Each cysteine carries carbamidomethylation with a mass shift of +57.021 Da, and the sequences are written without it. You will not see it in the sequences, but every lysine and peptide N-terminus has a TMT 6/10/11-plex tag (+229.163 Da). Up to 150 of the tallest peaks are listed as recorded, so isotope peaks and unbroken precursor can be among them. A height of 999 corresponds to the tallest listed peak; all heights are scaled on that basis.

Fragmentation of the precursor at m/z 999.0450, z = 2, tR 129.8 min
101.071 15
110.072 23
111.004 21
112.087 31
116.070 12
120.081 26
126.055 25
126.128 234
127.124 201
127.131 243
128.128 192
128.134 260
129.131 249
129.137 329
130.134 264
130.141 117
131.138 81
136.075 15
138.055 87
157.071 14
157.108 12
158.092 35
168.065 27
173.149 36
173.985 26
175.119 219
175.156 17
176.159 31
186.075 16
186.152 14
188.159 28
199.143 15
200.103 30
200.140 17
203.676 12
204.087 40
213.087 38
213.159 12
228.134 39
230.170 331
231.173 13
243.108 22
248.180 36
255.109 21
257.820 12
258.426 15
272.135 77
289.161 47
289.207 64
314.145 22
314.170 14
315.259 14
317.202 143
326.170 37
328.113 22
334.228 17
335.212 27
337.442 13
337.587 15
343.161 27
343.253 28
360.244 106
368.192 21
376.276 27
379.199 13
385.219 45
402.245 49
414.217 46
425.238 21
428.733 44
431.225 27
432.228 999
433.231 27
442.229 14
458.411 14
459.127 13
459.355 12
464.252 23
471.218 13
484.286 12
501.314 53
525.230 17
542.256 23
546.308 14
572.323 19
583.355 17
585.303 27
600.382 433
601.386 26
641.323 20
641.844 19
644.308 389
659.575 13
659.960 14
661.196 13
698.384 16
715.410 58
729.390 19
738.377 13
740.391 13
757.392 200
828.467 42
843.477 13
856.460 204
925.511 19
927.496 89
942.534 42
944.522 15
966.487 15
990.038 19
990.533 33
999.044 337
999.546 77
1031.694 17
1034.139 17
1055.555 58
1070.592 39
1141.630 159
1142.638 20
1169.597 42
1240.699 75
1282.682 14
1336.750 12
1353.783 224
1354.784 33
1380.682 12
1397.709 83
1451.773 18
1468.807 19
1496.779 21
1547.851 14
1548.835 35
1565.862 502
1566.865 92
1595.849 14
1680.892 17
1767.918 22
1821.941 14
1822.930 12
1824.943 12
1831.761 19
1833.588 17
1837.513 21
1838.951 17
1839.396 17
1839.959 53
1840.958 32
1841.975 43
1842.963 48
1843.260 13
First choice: SDPDLVAQNIDVVLNR
Confidence in the match: very strong, 99%
Not ruled out: -
Modified residues: only the fixed ones
Elemental formula: C83[13C]4H146N23[15N]O29
Theoretical neutral mass: 1996.0792 Da
Mass error: -1.9 ppm
Matched intensity: 84%
Backbone bonds with an ion: 15 of 15
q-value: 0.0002
Species: Mus musculus
Precursor neutral mass: 1996.075 Da
Residues the ladder does not order: none
Annotated peaks:
ion	m/z
immonium Q	101.071
immonium R-NH3	112.087
reporter ion	126.128
reporter ion	127.124
reporter ion	127.131
reporter ion	128.128
reporter ion	128.134
reporter ion	129.131
reporter ion	129.137
reporter ion	130.134
reporter ion	130.141
reporter ion	131.138
y1-H2O	157.108
y1-NH3	158.092
y1	175.119
internal-VV	199.143
internal-AQ	200.103
internal-NI-CO	200.140
internal-DP	213.087
internal-LV	213.159
internal-NI	228.134
cleaved tag	230.170
cleaved tag isotope	231.173
internal-QN	243.108
y2-NH3	272.135
y2	289.161
a1	289.207
internal-AQN	314.145
internal-DVV	314.170
b1	317.202
internal-PDL	326.170
internal-DPD	328.113
internal-NID	343.161
y3-NH3	385.219
y3	402.245
b2-H2O	414.217
internal-PDLV	425.238
b2	432.228
b2 isotope	433.231
internal-NIDV	442.229
internal-QNID	471.218
y4-NH3	484.286
y4	501.314
y5-NH3	583.355
y5	600.382
y5 isotope	601.386
b4	644.308
y6-NH3	698.384
y6	715.410
b5	757.392
a6	828.467
b6	856.460
y8-NH3	925.511
b7	927.496
y8	942.534
p-H2O++	990.038
p-NH3++	990.533
p++	999.044
p++ isotope	999.546
b8	1055.555
y9	1070.592
y10	1141.630
y10 isotope	1142.638
b9	1169.597
y11	1240.699
b10	1282.682
y12-NH3	1336.750
y12	1353.783
y12 isotope	1354.784
b11-NH3	1380.682
b11	1397.709
y13-NH3	1451.773
y13	1468.807
b12	1496.779
y14-H2O	1547.851
y14-NH3	1548.835
y14	1565.862
y14 isotope	1566.865
b13	1595.849
y15	1680.892

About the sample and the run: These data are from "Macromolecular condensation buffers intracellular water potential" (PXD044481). The sample was taken from Mus musculus. The sample: material: primary lung fibroblasts; tmt channels: control, hypoosmotic, hyperosmotic, low temperature, high temperature (duplicates) mixed in one run. enzyme=trypsin. The peptide ions were fragmented by HCD; the mass spectrometer was Q Exactive.